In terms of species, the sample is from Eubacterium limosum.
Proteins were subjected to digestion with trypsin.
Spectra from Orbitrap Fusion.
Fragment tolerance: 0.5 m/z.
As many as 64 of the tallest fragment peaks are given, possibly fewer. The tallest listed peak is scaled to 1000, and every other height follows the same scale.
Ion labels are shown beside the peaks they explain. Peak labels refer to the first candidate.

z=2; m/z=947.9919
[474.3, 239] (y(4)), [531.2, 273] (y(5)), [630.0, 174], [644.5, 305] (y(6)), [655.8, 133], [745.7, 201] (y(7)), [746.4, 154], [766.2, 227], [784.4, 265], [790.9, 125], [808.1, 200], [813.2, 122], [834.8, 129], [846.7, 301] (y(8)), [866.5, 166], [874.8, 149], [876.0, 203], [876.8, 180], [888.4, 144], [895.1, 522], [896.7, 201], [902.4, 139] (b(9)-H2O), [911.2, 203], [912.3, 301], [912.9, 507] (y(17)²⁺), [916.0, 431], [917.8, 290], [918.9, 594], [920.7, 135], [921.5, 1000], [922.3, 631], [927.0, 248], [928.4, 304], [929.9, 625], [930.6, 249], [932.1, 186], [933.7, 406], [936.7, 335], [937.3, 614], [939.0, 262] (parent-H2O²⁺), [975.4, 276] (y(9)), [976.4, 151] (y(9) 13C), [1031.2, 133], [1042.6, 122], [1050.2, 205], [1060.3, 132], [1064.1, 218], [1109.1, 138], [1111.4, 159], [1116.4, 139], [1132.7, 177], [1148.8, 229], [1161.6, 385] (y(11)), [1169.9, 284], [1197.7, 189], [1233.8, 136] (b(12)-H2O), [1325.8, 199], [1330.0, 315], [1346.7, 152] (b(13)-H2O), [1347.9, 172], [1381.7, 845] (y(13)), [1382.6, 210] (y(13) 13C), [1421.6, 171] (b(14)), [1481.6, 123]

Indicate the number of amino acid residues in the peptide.
A total of 18 residues.

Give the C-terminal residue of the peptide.
Arginine, i.e. R.

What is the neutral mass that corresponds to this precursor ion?
First m/z − 1.00728, then × 2: 1893.969 Da.

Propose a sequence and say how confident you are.
AETIVGYSVETTIGALDR
Probability correct: 99%

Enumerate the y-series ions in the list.
y4, y5, y6, y7, y8, y9, y11, y13 and y17.

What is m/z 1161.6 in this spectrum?
The peak at m/z 1161.6 is assigned to y(11), which represents the last 11 residues (SVETTIGALDR), charge 1+.

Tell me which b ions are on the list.
b14.

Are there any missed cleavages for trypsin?
No, none.